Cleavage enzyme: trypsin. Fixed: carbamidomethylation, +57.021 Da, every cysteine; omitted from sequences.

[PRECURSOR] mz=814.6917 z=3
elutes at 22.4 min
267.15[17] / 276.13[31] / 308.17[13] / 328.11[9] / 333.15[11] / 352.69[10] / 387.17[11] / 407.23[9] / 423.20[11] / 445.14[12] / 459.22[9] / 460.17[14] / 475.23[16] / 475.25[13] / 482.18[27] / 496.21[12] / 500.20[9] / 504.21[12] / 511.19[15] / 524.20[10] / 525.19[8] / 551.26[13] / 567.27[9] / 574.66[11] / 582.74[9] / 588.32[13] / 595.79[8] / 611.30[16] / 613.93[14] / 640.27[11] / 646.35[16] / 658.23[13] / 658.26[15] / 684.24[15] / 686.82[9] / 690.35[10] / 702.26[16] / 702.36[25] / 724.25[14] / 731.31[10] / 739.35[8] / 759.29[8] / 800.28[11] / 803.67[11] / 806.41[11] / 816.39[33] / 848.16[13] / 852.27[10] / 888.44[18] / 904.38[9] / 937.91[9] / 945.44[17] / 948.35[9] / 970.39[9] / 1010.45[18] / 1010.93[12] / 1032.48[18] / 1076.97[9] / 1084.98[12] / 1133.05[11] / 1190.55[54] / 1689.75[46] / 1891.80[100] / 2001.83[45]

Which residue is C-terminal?
R, arginine.

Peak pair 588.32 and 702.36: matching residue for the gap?
Subtraction gives 114.04, which matches the residue mass of asparagine (N) (114.04).

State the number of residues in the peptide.
Length: 23 residues.

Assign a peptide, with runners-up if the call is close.
#1 GAFFQSDPDDTAGTSGADNIYHR - near certain

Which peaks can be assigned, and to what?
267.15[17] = unknown / 276.13[31] = b3 / 308.17[13] = unknown / 328.11[9] = DPD internal / 333.15[11] = unknown / 352.69[10] = unknown / 387.17[11] = unknown / 407.23[9] = unknown / 423.20[11] = b4 / 445.14[12] = unknown / 459.22[9] = unknown / 460.17[14] = unknown / 475.23[16] = unknown / 475.25[13] = y3 / 482.18[27] = unknown / 496.21[12] = unknown / 500.20[9] = PDDTA internal / 504.21[12] = unknown / 511.19[15] = unknown / 524.20[10] = unknown / 525.19[8] = unknown / 551.26[13] = b5 / 567.27[9] = y10^2+ / 574.66[11] = unknown / 582.74[9] = unknown / 588.32[13] = y4 / 595.79[8] = y11^2+ / 611.30[16] = unknown / 613.93[14] = unknown / 640.27[11] = unknown / 646.35[16] = unknown / 658.23[13] = unknown / 658.26[15] = unknown / 684.24[15] = unknown / 686.82[9] = unknown / 690.35[10] = unknown / 702.26[16] = unknown / 702.36[25] = y5 / 724.25[14] = unknown / 731.31[10] = unknown / 739.35[8] = y14^2+ / 759.29[8] = unknown / 800.28[11] = unknown / 803.67[11] = unknown / 806.41[11] = unknown / 816.39[33] = unknown / 848.16[13] = unknown / 852.27[10] = unknown / 888.44[18] = y7 / 904.38[9] = unknown / 937.91[9] = unknown / 945.44[17] = y8 / 948.35[9] = unknown / 970.39[9] = unknown / 1010.45[18] = y19^2+ / 1010.93[12] = unknown / 1032.48[18] = y9 / 1076.97[9] = unknown / 1084.98[12] = unknown / 1133.05[11] = unknown / 1190.55[54] = y11 / 1689.75[46] = y16 / 1891.80[100] = y18 / 2001.83[45] = y19-18

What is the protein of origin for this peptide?
Microfibrillar-associated protein 1-like (LOC104211195, A0A1U7V8D4, Nicotiana sylvestris), residues 325 to 347 (shared; other genes: 1).